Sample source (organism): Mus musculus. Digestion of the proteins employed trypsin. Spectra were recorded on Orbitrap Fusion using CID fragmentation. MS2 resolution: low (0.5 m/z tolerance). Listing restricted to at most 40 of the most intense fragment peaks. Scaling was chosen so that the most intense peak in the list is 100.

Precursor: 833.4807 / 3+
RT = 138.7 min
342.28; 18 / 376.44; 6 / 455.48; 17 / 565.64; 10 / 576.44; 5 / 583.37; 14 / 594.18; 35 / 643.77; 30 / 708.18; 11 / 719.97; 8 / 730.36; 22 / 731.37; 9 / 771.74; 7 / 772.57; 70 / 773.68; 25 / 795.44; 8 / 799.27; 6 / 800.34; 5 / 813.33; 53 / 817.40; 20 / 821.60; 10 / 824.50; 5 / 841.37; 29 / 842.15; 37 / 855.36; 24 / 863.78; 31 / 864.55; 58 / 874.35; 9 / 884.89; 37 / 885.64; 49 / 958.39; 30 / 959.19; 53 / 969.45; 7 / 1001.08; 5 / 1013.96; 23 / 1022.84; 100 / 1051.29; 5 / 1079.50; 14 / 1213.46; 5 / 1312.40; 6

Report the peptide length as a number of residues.
Length: 19 residues.

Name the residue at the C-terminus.
Lysine [K].

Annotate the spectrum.
y15^2 1022.84
y5 772.57
y11^2 813.33
y13^2 884.89
y7^2 594.18
b14^2 863.78
y14^2 958.39
y8^2 643.77
y12^2 841.37
y5 13C 773.68
b14-H2O^2 or b14-NH3^2 855.36
b6 730.36
b7 817.40
b3 342.28
b4 455.48
y16^2 1079.50
b5 583.37
y9^2 708.18
y6^2 565.64
b6 13C 731.37
b8 874.35
y16^3 719.97
y18^3 795.44
y1 376.44
y3 576.44

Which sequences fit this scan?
{"DPEIQFSGPLEVGK[TMT6plex]PVTVK[TMT6plex]": 0.99}

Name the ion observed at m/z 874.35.
m/z 874.35 is assigned as b8, that is, the first 8 residues (DPEIQFSG), charge 1+.

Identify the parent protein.
Vascular cell adhesion protein 1 (Vcam1, P29533), residues 118 to 136; number of other genes with the same peptide: 1.

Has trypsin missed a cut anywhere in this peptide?
Missed cleavages: none.